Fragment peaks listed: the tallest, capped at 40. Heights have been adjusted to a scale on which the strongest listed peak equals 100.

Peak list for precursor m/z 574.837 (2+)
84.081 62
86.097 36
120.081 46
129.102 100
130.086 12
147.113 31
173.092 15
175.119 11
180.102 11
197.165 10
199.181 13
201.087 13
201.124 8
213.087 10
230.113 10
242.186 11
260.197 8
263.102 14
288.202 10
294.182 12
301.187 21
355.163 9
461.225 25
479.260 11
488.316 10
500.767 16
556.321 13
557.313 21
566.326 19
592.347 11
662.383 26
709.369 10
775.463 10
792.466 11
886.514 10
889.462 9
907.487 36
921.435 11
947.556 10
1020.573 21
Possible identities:
* KLDTVINAFK (confident, 99%)
PTMs: none
Elemental formula: C53H89N13O15
Monoisotopic mass: 1147.6601 Da
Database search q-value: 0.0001
Species: Psylliodes chrysocephalus
Stretches of unproven order: T4-V5, N7-A8
Fragment matches: 147.11 [y1 +K]; 294.18 [y2 +F]; 479.26 [y4 +NA]; 592.35 [y5 +I]; 792.47 [y7 +TV]; 907.49 [y8 +D]; 1020.57 [y9 +L]; 242.19 [b2 +KL]; 129.10 [y1-H2O]; 130.09 [y1-NH3]; 566.33 [prec-NH3^2+]; 84.08 [immonium K-NH3]; 86.10 [immonium L/I]; 120.08 [immonium F]

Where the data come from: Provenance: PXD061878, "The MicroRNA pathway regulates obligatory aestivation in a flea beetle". Taxonomy: Psylliodes chrysocephalus. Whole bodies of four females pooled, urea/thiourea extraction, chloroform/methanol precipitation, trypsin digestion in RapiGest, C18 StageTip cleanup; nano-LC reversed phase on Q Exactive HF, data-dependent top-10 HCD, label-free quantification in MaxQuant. Experimental condition: material: whole body, adult females (pool of 4). Digestion: trypsin. Peptide fragmentation: HCD.